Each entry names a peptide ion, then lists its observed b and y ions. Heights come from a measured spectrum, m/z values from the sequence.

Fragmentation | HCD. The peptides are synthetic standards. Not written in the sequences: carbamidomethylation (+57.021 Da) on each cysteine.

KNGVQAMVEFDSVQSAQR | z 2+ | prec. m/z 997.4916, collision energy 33
175.119 68 <y1>
303.178 10 <y2>
374.215 23 <y3>
399.235 15 <b4>
461.247 34 <y4>
589.305 36 <y5>
688.374 14 <y6>
775.406 100 <y7>
890.433 46 <y8>
1037.501 85 <y9>
1166.544 89 <y10>
1265.612 96 <y11>

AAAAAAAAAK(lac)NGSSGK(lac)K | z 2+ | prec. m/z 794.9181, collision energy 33
143.081 19 <b2>
147.113 15 <y1>
214.119 54 <b3>
285.156 70 <b4>
356.193 85 <b5>
427.230 100 <b6>
498.267 82 <b7>
569.304 79 <b8>
581.807 2 <y11^2+>
617.325 8 <y12^2+>
640.341 45 <b9>
688.362 33 <y14^2+>
723.881 2 <y15^2+>
749.379 14 <y7>
954.500 3 <b11>
1011.522 9 <b12>
1233.643 3 <y12>

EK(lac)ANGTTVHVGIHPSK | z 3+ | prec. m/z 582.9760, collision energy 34
147.113 27 <y1>
201.105 3 <b3^2+>
234.145 26 <y2>
330.166 16 <b2>
331.198 100 <y3>
369.219 3 <y7^2+>
401.203 8 <b3>
437.748 18 <y8^2+>
468.257 10 <y4>
537.806 6 <y10^2+>
583.794 5 <b11^2+>
588.330 6 <y11^2+>
616.841 22 <y12^2+>
638.362 34 <y6>
673.862 22 <y13^2+>
709.381 39 <y14^2+>
737.430 35 <y7>
874.489 56 <y8>
973.558 13 <y9>
1074.605 14 <y10>

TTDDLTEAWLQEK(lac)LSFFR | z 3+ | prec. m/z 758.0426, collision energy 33
175.119 28 <y1>
203.103 20 <b2>
318.130 4 <b3>
322.187 24 <y2>
335.190 1 <y5^2+>
433.157 20 <b4>
435.248 2 <y6^2+>
469.256 35 <y3>
499.769 1 <y7^2+>
546.241 10 <b5>
556.288 99 <y4>
563.798 1 <y8^2+>
620.340 1 <y9^2+>
647.288 5 <b6>
669.372 82 <y5>
776.331 7 <b7>
847.368 19 <b8>
869.488 65 <y6>
998.531 92 <y7>
1033.447 12 <b9>
1049.504 1 <b17^2+>
1126.589 100 <y8>
1146.531 6 <b10>
1239.673 36 <y9>
1274.590 1 <b11>
1403.633 2 <b12>
1425.753 9 <y10>
1496.790 5 <y11>
1625.832 2 <y12>
1726.880 1 <y13>

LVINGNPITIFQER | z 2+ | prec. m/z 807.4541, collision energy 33
175.119 19 <y1>
213.160 35 <b2>
304.162 3 <y2>
326.244 3 <b3>
432.220 6 <y3>
502.282 4 <y8^2+>
579.289 19 <y4>
692.373 12 <y5>
793.420 24 <y6>
906.504 9 <y7>
1003.557 100 <y8>
1117.600 13 <y9>
1174.621 25 <y10>
1288.664 32 <y11>
1401.749 12 <y12>

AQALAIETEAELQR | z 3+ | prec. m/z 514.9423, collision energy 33
175.119 56 <y1>
200.103 32 <b2>
271.140 29 <b3>
303.178 17 <y2>
384.224 13 <b4>
416.262 38 <y3>
455.261 25 <b5>
545.304 51 <y4>
568.345 10 <b6>
616.341 100 <y5>
745.384 36 <y6>
846.432 47 <y7>
975.474 15 <y8>

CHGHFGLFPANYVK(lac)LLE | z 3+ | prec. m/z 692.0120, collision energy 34
148.060 74 <y1>
261.145 100 <y2>
355.118 29 <b3>
696.267 21 <b6>

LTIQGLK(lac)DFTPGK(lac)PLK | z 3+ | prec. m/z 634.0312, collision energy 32
147.113 21 <y1>
215.139 14 <b2>
307.697 3 <y5^2+>
328.223 2 <b3>
356.224 55 <y6^2+>
357.250 42 <y3>
406.747 1 <y7^2+>
456.282 10 <b4>
471.269 3 <b8^2+>
513.303 7 <b5>
537.795 2 <y9^2+>
557.366 1 <y4>
595.327 4 <b10^2+>
614.387 10 <y5>
626.387 5 <b6>
711.440 100 <y6>
772.422 1 <b13^2+>
812.488 12 <y7>
826.503 2 <b7>
941.530 15 <b8>
959.556 2 <y8>
1074.583 9 <y9>

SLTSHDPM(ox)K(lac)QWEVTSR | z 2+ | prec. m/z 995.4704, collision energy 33
175.119 65 <y1>
201.123 26 <b2>
363.199 33 <y3>
462.267 38 <y4>
526.262 31 <b5>
591.310 31 <y5>
641.289 100 <b6>
885.377 20 <b8>
1349.652 66 <y10>

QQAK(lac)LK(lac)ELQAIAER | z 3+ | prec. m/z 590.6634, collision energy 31
175.119 39 <y1>
244.645 2 <y4^2+>
257.124 7 <b2>
280.164 2 <y5^2+>
304.162 10 <y2>
328.162 20 <b3>
344.193 4 <y6^2+>
375.199 46 <y3>
400.735 3 <y7^2+>
421.243 17 <b6^2+>
485.764 9 <b7^2+>
488.283 45 <y4>
528.278 20 <b4>
542.306 6 <b8^2+>
559.320 100 <y5>
565.314 4 <y9^2+>
606.335 1 <b9^2+>
641.362 29 <b5>
641.854 2 <b10^2+>
687.378 82 <y6>
798.436 1 <b13^2+>
800.462 39 <y7>
821.462 1 <y13^2+>
841.478 13 <b6>
929.505 30 <y8>
970.520 22 <b7>
1083.604 2 <b8>
1129.621 2 <y9>
1211.663 1 <b9>
1242.705 1 <y10>
1282.700 1 <b10>

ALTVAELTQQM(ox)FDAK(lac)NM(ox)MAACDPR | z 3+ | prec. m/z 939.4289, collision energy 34
175.119 11 <y1>
185.128 10 <b2>
272.172 100 <y2>
286.176 16 <b3>
998.971 1 <b17^2+>
1064.492 1 <b18^2+>
1100.010 1 <b19^2+>
1135.529 1 <b20^2+>
1266.055 2 <y21^2+>
1273.057 1 <b22^2+>

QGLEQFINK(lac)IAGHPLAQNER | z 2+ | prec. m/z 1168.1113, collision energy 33
175.119 9 <y1>
186.087 6 <b2>
299.171 10 <b3>
418.204 4 <y3>
428.214 11 <b4>
546.263 7 <y4>
556.273 4 <b5>
617.300 16 <y5>
703.341 5 <b6>
816.944 4 <y14^2+>
827.437 100 <y7>
890.479 5 <y15^2+>
964.496 15 <y8>
1021.517 44 <y9>
1092.554 68 <y10>
1205.639 32 <y11>
1405.755 17 <y12>
1519.798 31 <y13>
1632.882 13 <y14>
1779.950 5 <y15>

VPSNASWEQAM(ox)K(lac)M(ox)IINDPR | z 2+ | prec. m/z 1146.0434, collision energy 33
175.119 11 <y1>
197.128 2 <b2>
272.172 100 <y2>
284.160 2 <b3>
398.203 2 <b4>
469.241 3 <b5>
501.242 3 <y4>
556.273 2 <b6>
614.326 6 <y5>
727.410 3 <y6>
874.445 3 <y7>
1074.561 3 <y8>
1292.634 2 <y10>
1549.735 1 <y12>

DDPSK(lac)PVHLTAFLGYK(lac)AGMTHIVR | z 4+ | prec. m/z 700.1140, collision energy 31
175.119 38 <y1>
231.061 35 <b2>
262.669 6 <y4^2+>
274.187 16 <y2>
313.193 15 <y5^2+>
378.713 6 <y6^2+>
387.271 10 <y3>
407.224 7 <y7^2+>
415.146 2 <b4>
442.742 23 <y8^2+>
473.259 1 <y12^3+>
524.330 11 <y4>
542.800 12 <y9^2+>
615.262 8 <b5>
624.332 23 <y10^2+>
625.378 33 <y5>
652.843 40 <y11^2+>
663.024 4 <y17^3+>
709.385 3 <y12^2+>
728.398 20 <y19^3+>
747.385 3 <b13^2+>
756.419 15 <y6>
782.919 19 <y13^2+>
795.103 9 <y20^3+>
813.440 100 <y7>
818.437 11 <y14^2+>
824.114 11 <y21^3+>
856.465 17 <y22^3+>
857.428 3 <b15^2+>
868.961 21 <y15^2+>
884.477 95 <y8>
925.503 1 <y16^2+>
994.033 3 <y17^2+>
1021.515 1 <b18^2+>
1084.593 14 <y9>
1092.093 13 <y19^2+>
1247.656 3 <y10>
1304.678 24 <y11>
1380.679 2 <b12>
1564.830 8 <y13>